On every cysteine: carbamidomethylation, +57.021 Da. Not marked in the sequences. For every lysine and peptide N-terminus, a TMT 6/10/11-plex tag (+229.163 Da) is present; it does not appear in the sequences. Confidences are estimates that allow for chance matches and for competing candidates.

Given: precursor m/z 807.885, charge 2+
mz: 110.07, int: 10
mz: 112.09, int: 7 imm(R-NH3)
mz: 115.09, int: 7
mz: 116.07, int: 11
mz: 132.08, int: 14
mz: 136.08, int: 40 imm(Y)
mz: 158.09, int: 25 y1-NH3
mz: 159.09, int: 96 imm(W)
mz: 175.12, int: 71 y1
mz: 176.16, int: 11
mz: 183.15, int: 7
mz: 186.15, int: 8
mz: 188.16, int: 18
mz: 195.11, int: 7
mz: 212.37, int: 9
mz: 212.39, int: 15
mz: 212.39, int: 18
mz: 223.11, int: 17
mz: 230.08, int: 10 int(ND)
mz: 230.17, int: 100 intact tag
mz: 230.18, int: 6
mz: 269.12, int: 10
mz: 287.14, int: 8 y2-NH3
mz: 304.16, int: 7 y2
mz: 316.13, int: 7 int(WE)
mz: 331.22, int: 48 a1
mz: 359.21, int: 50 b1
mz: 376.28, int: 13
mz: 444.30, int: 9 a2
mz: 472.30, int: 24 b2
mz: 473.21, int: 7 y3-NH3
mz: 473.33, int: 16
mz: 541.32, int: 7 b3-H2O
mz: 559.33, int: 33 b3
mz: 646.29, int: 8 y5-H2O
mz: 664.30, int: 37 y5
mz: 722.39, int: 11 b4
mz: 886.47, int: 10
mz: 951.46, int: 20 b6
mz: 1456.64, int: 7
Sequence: ELSYNDSSWER [99%]
Modifications: only the fixed ones
Formula: C67[13C]4H104N17[15N]O25
Explained intensity: 74%
Backbone bonds with an ion: 7 of 10
Species: Drosophila melanogaster
Residues the ladder does not order: N5-D6, S7-W9

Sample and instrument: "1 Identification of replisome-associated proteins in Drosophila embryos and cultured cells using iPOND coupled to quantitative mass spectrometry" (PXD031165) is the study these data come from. Derived from Drosophila melanogaster. iPOND (isolation of proteins on nascent DNA) coupled to TMT quantitative proteomics was used to identify replication fork-associated proteins in post-MZT Drosophila embryos and cultured S2 cells. EdU pulse-labelled samples were compared with thymidine chase controls across biological replicates multiplexed in one TMT experiment per system. Conditions of this sample: material: whole embryos; time: 3-5 h after egg laying (post-MZT); extract: iPOND streptavidin pull-down of EdU-labelled nascent chromatin; multiplexed conditions: EdU pulse and thymidine chase replicates. Digest: trypsin. Fragmented by HCD.